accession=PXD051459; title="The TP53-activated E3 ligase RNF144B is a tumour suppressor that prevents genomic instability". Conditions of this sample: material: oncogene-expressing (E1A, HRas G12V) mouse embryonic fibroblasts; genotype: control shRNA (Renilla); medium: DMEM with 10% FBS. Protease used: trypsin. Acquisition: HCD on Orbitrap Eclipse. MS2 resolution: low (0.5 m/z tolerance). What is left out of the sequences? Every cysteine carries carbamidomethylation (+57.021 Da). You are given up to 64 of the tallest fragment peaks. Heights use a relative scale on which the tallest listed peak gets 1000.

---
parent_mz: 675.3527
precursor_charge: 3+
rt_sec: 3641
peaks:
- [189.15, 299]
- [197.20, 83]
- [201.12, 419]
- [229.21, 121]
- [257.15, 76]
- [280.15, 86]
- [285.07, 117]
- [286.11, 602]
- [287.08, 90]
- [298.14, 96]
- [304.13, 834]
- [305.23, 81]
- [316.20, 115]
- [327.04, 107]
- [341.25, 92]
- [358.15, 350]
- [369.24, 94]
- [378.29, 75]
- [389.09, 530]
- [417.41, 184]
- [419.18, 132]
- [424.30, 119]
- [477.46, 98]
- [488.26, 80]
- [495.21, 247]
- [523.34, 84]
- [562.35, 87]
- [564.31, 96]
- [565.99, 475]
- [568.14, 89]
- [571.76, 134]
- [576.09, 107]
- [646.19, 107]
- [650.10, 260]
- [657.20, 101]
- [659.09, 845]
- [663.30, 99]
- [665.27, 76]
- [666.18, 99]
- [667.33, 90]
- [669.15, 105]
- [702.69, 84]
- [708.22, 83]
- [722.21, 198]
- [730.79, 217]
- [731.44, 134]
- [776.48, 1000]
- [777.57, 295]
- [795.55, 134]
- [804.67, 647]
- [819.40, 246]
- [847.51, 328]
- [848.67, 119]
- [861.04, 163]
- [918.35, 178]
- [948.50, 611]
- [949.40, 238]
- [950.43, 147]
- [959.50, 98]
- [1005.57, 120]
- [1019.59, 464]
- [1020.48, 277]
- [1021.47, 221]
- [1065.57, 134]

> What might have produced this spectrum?
TSDIFGSPVTATAPLAHPNK
Assignment confidence: 99%

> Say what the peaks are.
189.15 (b(2)) | 286.11 (b(3)-18) | 304.13 (b(3)) | 341.25 (y(3)-17) | 358.15 (y(3)) | 424.30 (y(8)^2) | 495.21 (y(4)) | 564.31 (b(5)) | 659.09 (y(13)^2) | 702.69 (y(14)^2) | 776.48 (y(7)) | 777.57 (y(7) iso1) | 804.67 (y(16)^2) | 847.51 (y(8)) | 848.67 (y(8) iso1) | 861.04 (y(17)^2) | 948.50 (y(9)) | 949.40 (y(9) iso1) | 1005.57 (b(10)) | 1019.59 (y(10)) | 1020.48 (y(10) iso1)